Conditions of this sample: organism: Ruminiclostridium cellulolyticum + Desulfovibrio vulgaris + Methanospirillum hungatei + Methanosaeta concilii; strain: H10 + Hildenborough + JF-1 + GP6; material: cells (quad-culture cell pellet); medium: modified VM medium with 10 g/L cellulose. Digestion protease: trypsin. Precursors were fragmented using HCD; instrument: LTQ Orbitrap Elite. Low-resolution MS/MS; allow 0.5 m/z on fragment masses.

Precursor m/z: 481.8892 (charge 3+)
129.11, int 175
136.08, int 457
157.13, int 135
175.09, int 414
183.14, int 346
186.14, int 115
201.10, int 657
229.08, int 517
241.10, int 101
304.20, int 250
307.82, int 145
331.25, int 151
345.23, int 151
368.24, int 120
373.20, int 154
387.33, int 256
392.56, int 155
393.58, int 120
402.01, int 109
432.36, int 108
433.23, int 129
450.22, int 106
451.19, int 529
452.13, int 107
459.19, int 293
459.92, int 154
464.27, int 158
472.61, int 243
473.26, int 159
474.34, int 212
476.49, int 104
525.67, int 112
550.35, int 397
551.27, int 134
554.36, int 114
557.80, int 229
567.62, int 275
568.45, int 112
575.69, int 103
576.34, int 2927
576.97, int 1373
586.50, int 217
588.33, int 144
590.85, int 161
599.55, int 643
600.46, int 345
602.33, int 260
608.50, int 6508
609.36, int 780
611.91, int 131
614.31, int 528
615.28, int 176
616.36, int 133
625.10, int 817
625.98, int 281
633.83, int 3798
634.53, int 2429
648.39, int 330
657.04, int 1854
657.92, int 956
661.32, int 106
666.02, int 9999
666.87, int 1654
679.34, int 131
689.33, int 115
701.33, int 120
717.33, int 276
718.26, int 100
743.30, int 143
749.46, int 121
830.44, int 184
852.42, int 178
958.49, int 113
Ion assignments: 175.09 is y1+ +R, 304.20 is y2+ +E, 451.19 is y3+ +M(ox), 614.31 is y4+ +Y, 557.80 is y8++, 608.50 is y9++ +T, 666.02 is y10++ +D, 229.08 is b2+ +ID, 657.04 is y10-H2O++, 201.10 is a2+, 136.08 is immonium Y, 452.13 is y3+ 13C, 615.28 is y4+ 13C
Assignment: IDTRTNEYM(ox)ER
Match confidence: 99%
Next best: n/a
Elemental formula: C58H94N18O23S | Calculated mass: 1442.6460 Da | Share of listed intensity explained: 48% | Bonds covered: 7 of 10 | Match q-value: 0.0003 | Source protein: Elongation factor P (efp, B8I3C7) | Protein's organism: Ruminiclostridium cellulolyticum | Order taken from the database: R4-E7